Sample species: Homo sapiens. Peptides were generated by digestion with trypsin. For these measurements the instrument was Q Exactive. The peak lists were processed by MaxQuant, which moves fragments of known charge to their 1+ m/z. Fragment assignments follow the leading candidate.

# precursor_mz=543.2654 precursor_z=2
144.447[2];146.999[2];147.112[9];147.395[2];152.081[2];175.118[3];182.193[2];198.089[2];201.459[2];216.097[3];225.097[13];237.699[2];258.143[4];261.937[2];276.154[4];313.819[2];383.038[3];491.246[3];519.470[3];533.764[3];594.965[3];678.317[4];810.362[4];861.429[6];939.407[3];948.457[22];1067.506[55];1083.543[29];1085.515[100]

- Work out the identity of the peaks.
  m/z 147.112: y1 +K
m/z 276.154: y2 +E
m/z 491.246: y4 +TN
m/z 861.429: y7 +QEL
m/z 948.457: y8 +S
m/z 225.097: b2 +HS
m/z 810.362: b7
m/z 939.407: b8 +E
m/z 258.143: y2-H2O
m/z 678.317: b6-H2O
m/z 1085.515: prec

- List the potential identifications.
  HSQELTNEK, probability 99%

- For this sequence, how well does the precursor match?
  Calculated m/z 543.2647 implies an error of +1.2 ppm.

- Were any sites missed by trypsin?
  None were missed.